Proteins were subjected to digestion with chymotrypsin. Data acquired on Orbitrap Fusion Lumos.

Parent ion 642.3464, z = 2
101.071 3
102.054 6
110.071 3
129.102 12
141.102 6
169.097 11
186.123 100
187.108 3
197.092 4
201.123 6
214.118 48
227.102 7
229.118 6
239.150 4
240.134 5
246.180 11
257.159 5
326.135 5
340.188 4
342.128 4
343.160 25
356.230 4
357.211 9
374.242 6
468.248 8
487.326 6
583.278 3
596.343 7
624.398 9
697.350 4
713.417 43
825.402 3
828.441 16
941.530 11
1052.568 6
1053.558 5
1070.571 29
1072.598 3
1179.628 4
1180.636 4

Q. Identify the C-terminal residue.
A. V, that is, valine.

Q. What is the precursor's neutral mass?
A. The neutral mass is 1282.678 Da, from (m/z − 1.00728) × 2.

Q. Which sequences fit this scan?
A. NVEIDPEIQKV 0.98

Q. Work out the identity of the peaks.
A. y2 = 246.18, y3 = 374.24, y4 = 487.33, y6 = 713.42, y6^2 = 357.21, y7 = 828.44, y8 = 941.53, y9 = 1070.57, b2 = 214.12, b3 = 343.16, y3-18 = 356.23, y9-18 = 1052.57, y9-17 = 1053.56, b2-17 = 197.09, b3-17 = 326.14, a2 = 186.12, int VE-28 = 201.12, int PE = 227.10, int VE = 229.12, int QK = 257.16, int PEI = 340.19, int DPE = 342.13, int PEIQK = 596.34, imm Q = 101.07, imm E = 102.05

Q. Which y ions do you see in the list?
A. y2, y3, y4, y6, y7, y8 and y9.

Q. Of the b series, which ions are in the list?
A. b2 and b3.

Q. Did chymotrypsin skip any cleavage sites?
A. No site was missed.

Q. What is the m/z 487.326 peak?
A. The m/z 487.326 peak is y4, meaning the last 4 residues (IQKV), charge 1+.